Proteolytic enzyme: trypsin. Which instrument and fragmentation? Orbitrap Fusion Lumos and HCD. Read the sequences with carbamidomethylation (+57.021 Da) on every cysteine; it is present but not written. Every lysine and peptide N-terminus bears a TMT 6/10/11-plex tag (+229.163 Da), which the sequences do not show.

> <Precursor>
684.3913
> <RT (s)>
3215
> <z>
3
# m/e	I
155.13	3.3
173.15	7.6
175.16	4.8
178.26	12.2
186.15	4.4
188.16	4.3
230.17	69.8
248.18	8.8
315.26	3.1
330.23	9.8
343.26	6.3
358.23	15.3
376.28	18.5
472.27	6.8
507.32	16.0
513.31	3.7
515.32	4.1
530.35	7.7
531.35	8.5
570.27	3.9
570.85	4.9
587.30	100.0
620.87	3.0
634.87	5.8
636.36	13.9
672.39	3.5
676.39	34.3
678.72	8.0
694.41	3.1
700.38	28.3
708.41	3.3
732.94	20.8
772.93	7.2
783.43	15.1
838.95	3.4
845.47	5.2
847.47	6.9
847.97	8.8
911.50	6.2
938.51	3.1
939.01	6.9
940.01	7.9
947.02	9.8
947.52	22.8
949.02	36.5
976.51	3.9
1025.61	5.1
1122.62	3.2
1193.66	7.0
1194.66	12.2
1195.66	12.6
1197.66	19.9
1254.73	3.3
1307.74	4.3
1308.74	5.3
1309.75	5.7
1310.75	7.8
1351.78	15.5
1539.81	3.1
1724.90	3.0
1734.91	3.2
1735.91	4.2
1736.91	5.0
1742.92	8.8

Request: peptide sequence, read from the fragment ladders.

Since the precursor at m/z 684.3913 has charge 3+, its neutral mass is 2050.152 Da.

y series, C-terminal residue first, counted from water plus a proton (19.018):
y1 376.28: +357.26 = K(+229.16)
y2 507.32: +131.04 = M
y3 636.36: +129.04 = E
y4 783.43: +147.07 = F
y6 1254.73: +471.30 = a gap consistent with K(+229.16) + N
y7 1351.78: +97.05 = P
Remaining mass between the last y ion and MH+: 699.38 = an unresolved gap

We read the b series from the N-terminus, starting from a proton (1.007):
b1 358.23: +357.22 = Q with the terminal +229.16
b2 472.27: +114.04 = N
b3 587.30: +115.03 = D
b4 700.38: +113.08 = L/I

Combined: QNDLP<471.30>FEMK. These steps give only the mass of each gap. Mass does not tell L from I, so L stands for either.

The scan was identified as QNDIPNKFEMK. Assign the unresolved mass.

- NK(tmt): calculated 471.301, observed 471.30
Calculated mass 2050.149 Da; observed 2050.152 Da.

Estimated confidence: 99%
Marked peaks: 230.17 [intact tag] | 330.23 [a1] | 358.23 [b1] | 376.28 [y1] | 472.27 [b2] | 507.32 [y2] | 570.27 [b3-NH3] | 570.85 [y5++] | 587.30 [b3] | 634.87 [b7++] | 636.36 [y3] | 672.39 [a4] | 676.39 [y7++] | 678.72 [precursor-NH3+++] | 700.38 [b4] | 708.41 [b8++] | 732.94 [y8++] | 772.93 [b9++] | 783.43 [y4] | 838.95 [y10-NH3++] | 845.47 [internal PNKFE] | 847.47 [y10++] | 847.97 [y10++ iso1] | 976.51 [internal PNKFEM] | 1254.73 [y6] | 1351.78 [y7]